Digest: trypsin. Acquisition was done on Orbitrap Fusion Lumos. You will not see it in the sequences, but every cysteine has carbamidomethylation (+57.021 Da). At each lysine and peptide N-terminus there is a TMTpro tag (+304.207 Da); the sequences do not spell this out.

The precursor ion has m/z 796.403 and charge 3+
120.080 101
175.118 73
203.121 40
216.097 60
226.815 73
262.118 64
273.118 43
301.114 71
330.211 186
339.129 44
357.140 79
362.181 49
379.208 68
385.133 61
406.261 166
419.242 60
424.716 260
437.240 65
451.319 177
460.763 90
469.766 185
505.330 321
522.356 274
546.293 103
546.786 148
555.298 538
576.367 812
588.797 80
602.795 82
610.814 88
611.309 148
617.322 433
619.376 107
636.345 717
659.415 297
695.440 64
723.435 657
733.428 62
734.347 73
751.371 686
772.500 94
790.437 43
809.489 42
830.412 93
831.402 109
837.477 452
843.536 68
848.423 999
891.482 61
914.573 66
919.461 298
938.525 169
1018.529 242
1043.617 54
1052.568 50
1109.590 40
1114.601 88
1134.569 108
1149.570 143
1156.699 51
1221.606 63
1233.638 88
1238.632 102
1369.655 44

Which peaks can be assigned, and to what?
m/z 175.12: y1
m/z 379.21: y3
m/z 636.35: y6
m/z 751.37: y7
m/z 848.42: y8
m/z 424.72: y8++
m/z 919.46: y9
m/z 1018.53: y10
m/z 1149.57: y11
m/z 406.26: b1
m/z 505.33: b2
m/z 576.37: b3
m/z 723.44: b4
m/z 837.48: b5
m/z 938.53: b6
m/z 1052.57: b7
m/z 1109.59: b8
m/z 1238.63: b9
m/z 362.18: y3-NH3
m/z 734.35: y7-NH3
m/z 830.41: y8-H2O
m/z 831.40: y8-NH3
m/z 1221.61: b9-NH3
m/z 695.44: a4
m/z 216.10: internal NT
m/z 262.12: internal FN
m/z 273.12: internal TNG
m/z 301.11: internal NGE
m/z 357.14: internal PN(deam)GS
m/z 120.08: immonium F

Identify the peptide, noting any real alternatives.
TVAFNTNGEMVAPN(deam)GSIGFR
Posterior probability: 0.99

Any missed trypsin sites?
None.